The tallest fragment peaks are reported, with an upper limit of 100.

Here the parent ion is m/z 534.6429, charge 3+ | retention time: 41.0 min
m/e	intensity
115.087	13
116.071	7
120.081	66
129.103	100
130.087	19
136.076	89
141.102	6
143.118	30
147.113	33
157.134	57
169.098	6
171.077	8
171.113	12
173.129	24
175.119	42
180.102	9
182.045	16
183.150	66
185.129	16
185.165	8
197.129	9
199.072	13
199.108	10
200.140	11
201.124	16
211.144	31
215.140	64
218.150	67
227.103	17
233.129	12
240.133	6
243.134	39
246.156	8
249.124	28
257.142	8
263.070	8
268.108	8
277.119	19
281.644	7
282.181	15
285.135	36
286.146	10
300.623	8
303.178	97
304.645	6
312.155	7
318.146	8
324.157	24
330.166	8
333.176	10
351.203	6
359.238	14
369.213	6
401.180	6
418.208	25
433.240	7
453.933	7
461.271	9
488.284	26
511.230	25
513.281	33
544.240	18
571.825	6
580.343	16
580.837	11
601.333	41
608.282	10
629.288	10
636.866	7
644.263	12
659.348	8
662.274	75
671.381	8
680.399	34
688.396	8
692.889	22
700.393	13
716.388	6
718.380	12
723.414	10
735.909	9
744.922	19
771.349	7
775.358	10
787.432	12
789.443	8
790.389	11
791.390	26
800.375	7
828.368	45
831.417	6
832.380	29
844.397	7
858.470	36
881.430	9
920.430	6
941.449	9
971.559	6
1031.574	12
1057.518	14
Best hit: LESIKEITNLKDAK
Assignment confidence: very strong
Formula: C70H124N18O24 | Theoretical neutral mass: 1600.9036 Da | Share of listed intensity explained: 27% | Bond coverage: 12 of 13 | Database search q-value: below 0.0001 | Source protein: Early endosome antigen 1 (EEA1, Q15075) | Position in protein: 1152-1165 | Observed mass: 1600.907 Da
Peaks accounted for: 147.113 is y1, 218.150 is y2, 333.176 is y3, 461.271 is y4, 688.396 is y6, 789.443 is y7, 1031.574 is y9, 580.343 is y10++, 680.399 is y12++, 453.933 is y12+++, 744.922 is y13++, 243.134 is b2, 330.166 is b3, 700.393 is b6, 692.889 is b12++, 129.103 is y1-H2O, 130.087 is y1-NH3, 200.140 is y2-H2O, 201.124 is y2-NH3, 671.381 is y6-NH3, 571.825 is y10-NH3++, 735.909 is y13-H2O++, 312.155 is b3-H2O, 215.140 is a2
Likely also present: FHPEPYGLEDDQR/3 at m/z 534.91, with 175.119 is y1, 285.135 is b2, 303.178 is y2, 418.208 is y3, 511.230 is b4, 608.282 is b5, 662.274 is y5, 771.349 is b6, 775.358 is y6, 828.368 is b7, 832.380 is y7, 941.449 is b8

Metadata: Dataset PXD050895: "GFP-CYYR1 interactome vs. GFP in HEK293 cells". Origin (species): Homo sapiens. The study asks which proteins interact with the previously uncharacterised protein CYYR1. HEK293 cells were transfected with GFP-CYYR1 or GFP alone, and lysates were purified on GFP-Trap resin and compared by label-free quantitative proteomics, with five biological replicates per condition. Experimental condition: strain: HEK293; material: cell lysate; extract: GFP-Trap affinity pull-down. Digest: trypsin. For these measurements the instrument was Q Exactive HF-X and fragmentation was done by HCD.